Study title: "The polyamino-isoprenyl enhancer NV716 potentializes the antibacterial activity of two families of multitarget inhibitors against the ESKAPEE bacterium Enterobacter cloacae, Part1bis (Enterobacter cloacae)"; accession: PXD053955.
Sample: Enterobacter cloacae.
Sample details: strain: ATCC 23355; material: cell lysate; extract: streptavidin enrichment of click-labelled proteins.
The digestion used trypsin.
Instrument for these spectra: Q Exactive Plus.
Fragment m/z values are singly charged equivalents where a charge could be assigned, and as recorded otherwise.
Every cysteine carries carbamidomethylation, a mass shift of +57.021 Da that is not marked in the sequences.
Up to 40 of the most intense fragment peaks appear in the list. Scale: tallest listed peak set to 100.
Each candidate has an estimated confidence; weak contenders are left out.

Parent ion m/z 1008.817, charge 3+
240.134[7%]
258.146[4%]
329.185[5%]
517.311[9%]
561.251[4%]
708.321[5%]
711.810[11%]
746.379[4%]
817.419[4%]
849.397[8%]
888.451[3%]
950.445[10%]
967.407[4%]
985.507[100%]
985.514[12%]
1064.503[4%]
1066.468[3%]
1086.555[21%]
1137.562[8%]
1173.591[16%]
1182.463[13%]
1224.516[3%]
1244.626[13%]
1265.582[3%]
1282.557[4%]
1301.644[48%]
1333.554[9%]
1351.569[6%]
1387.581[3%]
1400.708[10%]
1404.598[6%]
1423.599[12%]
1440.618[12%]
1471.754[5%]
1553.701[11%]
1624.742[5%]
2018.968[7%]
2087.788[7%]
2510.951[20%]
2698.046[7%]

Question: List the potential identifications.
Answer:
#1 YM[Oxidation]HLFSGDVDTSALAVGASTPAANDSLAAR (prob. 99%)

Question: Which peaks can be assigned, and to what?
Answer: 517.31 y5; 746.38 y7; 817.42 y8; 888.45 y9; 985.51 y10; 1086.56 y11; 1173.59 y12; 1244.63 y13; 1301.64 y14; 1400.71 y15; 1471.75 y16; 561.25 b4; 708.32 b5; 967.41 b8; 1066.47 b9; 1282.56 b11; 1440.62 b13; 1553.70 b14; 1624.74 b15; 1351.57 b12-H2O; 711.81 b13-H2O++; 240.13 internal-PAA

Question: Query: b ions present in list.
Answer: b4, b5, b8, b9, b11, b13, b14 and b15.

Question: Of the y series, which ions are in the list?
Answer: y5, y7, y8, y9, y10, y11, y12, y13, y14, y15 and y16.

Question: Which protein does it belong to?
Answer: YceH family protein (HWQ14_18965, A0A7H8UIC3), residues 163 to 192.

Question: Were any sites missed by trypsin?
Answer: Zero.